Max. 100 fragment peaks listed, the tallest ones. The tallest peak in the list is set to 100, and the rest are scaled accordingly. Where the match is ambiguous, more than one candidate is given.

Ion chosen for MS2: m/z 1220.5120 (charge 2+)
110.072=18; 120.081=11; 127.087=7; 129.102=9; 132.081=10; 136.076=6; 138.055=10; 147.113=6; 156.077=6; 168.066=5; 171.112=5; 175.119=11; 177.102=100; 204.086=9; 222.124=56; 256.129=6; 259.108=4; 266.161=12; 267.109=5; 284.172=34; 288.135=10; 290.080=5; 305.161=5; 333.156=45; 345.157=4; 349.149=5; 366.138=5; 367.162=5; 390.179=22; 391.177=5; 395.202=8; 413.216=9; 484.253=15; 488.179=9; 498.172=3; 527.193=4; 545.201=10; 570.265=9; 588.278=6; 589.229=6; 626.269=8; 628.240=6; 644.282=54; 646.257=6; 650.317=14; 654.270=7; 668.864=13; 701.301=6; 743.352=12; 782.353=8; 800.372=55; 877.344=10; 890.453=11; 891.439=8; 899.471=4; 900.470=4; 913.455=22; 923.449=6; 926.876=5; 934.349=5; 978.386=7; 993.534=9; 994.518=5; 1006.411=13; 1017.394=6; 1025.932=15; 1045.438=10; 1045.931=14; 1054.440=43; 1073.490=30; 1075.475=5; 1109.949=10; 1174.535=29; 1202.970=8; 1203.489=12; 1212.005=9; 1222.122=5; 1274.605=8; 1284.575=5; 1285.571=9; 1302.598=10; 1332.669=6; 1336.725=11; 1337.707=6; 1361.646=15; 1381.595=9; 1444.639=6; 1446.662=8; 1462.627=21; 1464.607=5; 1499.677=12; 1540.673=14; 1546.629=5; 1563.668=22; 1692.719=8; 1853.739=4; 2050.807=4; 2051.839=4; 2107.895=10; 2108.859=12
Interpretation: [+57.0215]-FQGPTC[+57.0215]ETC[+57.0215]QTC[+57.0215]LGVC[+57.0215]AEHK (favoured)
Precursor neutral mass: 2439.009 Da
Peak identities: immonium H = 110.072, immonium F = 120.081, y1-H2O = 129.102, y1 = 147.113, internal-LG = 171.112, a1 = 177.102, internal-GPT = 256.129, y2-H2O = 266.161, internal-EH = 267.109, y2 = 284.172, internal-C[+57.0215]E = 290.080, a2 = 305.161, b2 = 333.156, b3 = 390.179, y3-H2O = 395.202, y3 = 413.216, y4 = 484.253, internal-PTC[+57.0215]E = 488.179, b5-H2O = 570.265, b5 = 588.278, internal-PTC[+57.0215]ET = 589.229, y5-H2O = 626.269, y5 = 644.282, y6 = 743.352, y7 = 800.372, b7 = 877.344, y8 = 913.455, y15++ = 926.876, y17++ = 1025.932, y18-H2O++ = 1045.438, y18-NH3++ = 1045.931, y18++ = 1054.440, y9 = 1073.490, y19-NH3++ = 1109.949, y10 = 1174.535, parent-NH3++ = 1212.005, y11-H2O = 1284.575, y11-NH3 = 1285.571, y11 = 1302.598, y12 = 1462.627, y13-NH3 = 1546.629, y13 = 1563.668, y14 = 1692.719, y18 = 2107.895

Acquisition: Species in the dataset: Homo sapiens and Mus musculus. Sample conditions: strain: 4T1 (breast cancer cell line); material: exosomes from cell culture supernatant; extract: sequential ultracentrifugation, tryptic digest. Proteins were cut into peptides with trypsin. Frag. method: HCD.